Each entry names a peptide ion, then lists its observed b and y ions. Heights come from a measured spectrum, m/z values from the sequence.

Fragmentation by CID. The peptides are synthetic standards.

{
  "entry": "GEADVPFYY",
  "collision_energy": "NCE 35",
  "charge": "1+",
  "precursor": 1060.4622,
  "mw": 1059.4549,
  "m_z": [345.145,472.204,589.266,688.334,716.325,874.398,879.388],
  "height": [0.060,0.020,1.000,0.040,0.050,0.010,0.340],
  "label": ["y2","b5","y4","y5","b7","y7","b8"]
}

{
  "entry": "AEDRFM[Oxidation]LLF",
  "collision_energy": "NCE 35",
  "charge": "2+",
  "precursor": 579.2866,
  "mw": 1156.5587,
  "m_z": [166.086,279.170,392.254,440.205,496.747,619.283,766.319,879.403,957.486,992.487],
  "height": [0.020,0.050,0.010,0.120,1.000,0.010,0.050,0.160,0.020,0.200],
  "label": ["y1","y2","y3","b7++","b8++","b5","b6","b7","y7","b8"]
}

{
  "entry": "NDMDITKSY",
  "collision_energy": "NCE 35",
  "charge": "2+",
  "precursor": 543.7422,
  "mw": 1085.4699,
  "m_z": [182.081,230.077,249.632,269.113,361.118,397.208,409.689,429.207,453.205,476.145,486.721,498.256,589.229,611.340,690.276,726.367,818.371,857.407,905.403,972.434],
  "height": [0.688,0.396,0.146,0.979,0.521,0.521,0.042,0.146,0.521,0.438,0.083,0.979,0.583,0.438,0.438,0.875,1.000,0.625,0.854,0.042],
  "label": ["y1","b2","y4++","y2","b3","y3","b7++","y7++","b8++","b4","y8++","y4","b5","y5","b6","y6","b7","y7","b8","y8"]
}

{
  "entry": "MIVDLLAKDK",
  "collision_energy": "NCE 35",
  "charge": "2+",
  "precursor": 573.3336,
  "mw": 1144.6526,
  "m_z": [245.132,262.140,344.200,390.235,401.737,442.767,451.271,459.227,461.272,500.281,507.813,685.395,687.440,756.432,802.467,884.527,901.535,999.554,1014.619],
  "height": [0.151,0.061,0.182,0.061,0.333,0.242,0.333,1.000,0.303,0.242,0.212,0.121,0.364,0.061,0.667,0.151,0.697,0.333,0.061],
  "label": ["b2","y2","b3","y3","y7++","b8++","y8++","b4","y4","b9++","y9++","b6","y6","b7","y7","b8","y8","b9","y9"]
}